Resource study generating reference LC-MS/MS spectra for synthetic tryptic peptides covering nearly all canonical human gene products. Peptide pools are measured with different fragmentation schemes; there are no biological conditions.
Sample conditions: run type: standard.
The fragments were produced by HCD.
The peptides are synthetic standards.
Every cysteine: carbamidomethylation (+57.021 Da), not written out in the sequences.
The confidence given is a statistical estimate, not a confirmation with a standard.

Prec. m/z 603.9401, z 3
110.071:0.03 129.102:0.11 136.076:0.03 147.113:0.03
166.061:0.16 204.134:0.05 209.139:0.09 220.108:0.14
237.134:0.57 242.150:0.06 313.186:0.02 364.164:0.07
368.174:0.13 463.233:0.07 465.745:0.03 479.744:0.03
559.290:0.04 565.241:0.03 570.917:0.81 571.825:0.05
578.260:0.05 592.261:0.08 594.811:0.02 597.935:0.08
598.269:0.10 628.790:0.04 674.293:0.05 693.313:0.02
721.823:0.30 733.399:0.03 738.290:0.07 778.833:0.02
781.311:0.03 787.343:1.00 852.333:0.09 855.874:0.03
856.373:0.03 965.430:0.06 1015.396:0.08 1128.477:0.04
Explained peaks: H immonium = 110.071; y1-H2O = 129.102; Y immonium = 136.076; y1 = 147.113; y2 = 204.134; a2 = 209.139; b2 = 237.134; y3 = 364.164; b3 = 368.174; y4 = 463.233; b8 2+ = 479.744; y14 3+ = 570.917; y5 = 578.260; p-H2O 3+ = 597.935; p-NH3 3+ = 598.269; y10 2+ = 628.790; b11 2+ = 674.293; y11 2+ = 693.313; y12 2+ = 721.823; y6 = 738.290; y13-NH3 2+ = 778.833; y13 2+ = 787.343; y7 = 852.333; y14 2+ = 855.874; y14 2+ isotope = 856.373; y8 = 1015.396; y9 = 1128.477
Top candidate: VHMGEKLYNCDVCGK - 99%
Mods: only the fixed ones; Molecular formula: C75H120N22O24S3; Calculated monoisotopic mass: 1808.8008 Da; Neutral mass: 1808.798 Da